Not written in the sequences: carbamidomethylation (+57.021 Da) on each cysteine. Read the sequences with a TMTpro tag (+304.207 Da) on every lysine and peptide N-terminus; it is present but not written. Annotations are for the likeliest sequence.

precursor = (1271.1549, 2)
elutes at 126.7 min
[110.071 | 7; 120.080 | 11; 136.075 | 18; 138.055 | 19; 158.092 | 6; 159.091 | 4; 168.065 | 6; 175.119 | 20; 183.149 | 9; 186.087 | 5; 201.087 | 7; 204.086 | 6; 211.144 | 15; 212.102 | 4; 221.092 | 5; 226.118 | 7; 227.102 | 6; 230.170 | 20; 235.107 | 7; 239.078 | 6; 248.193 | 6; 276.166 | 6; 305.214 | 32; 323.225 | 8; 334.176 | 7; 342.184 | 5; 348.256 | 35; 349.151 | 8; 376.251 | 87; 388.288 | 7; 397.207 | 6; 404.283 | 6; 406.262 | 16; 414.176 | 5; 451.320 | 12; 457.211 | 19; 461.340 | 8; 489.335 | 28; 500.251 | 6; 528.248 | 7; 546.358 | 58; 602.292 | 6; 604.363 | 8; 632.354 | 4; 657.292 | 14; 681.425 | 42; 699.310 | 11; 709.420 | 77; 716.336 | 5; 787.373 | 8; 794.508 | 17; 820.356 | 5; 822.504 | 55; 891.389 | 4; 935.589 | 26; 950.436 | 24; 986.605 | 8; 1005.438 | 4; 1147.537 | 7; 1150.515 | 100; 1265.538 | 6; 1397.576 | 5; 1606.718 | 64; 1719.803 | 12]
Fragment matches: 136.08 [imm Y] | 158.09 [y1-NH3] | 175.12 [y1] | 183.15 [int IP-CO] | 186.09 [int AN] | 201.09 [int AE] | 211.14 [int IP] | 221.09 [int GY] | 235.11 [int YA] | 276.17 [y2] | 305.21 [intact tag] | 334.18 [int IGY] | 342.18 [int PLM] | 348.26 [a1] | 349.15 [int YAN] | 376.25 [b1] | 457.21 [int PLMD] | 461.34 [a2] | 489.34 [b2] | 528.25 [int PLMDA] | 546.36 [b3] | 602.29 [y4] | 657.29 [int PLMDAE] | 681.43 [a4] | 699.31 [y5-NH3] | 709.42 [b4] | 716.34 [y5] | 787.37 [y6] | 794.51 [a5] | 822.50 [b5] | 935.59 [b6] | 950.44 [y7] | 1150.52 [y9] | 1265.54 [y10] | 1606.72 [y13] | 1719.80 [y14]
Candidate: AIGYLIPLMDAEYANYYTR
Match confidence: 99%
Competing matches: -
Modified residues: only the fixed ones
Formula: C112[13C]7H178N24[15N]2O33S
Monoisotopic mass: 2540.2946 Da
Precursor error: +0.3 ppm
Matched intensity: 80%
Backbone bonds with an ion: 14 of 18
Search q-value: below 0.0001

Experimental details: In terms of species, the sample is from Mus musculus. Sample conditions: material: chondrocytes; extract: total protein (unenriched); fraction: 06. Cleavage enzyme: trypsin. Instrument for these spectra: Orbitrap Fusion Lumos.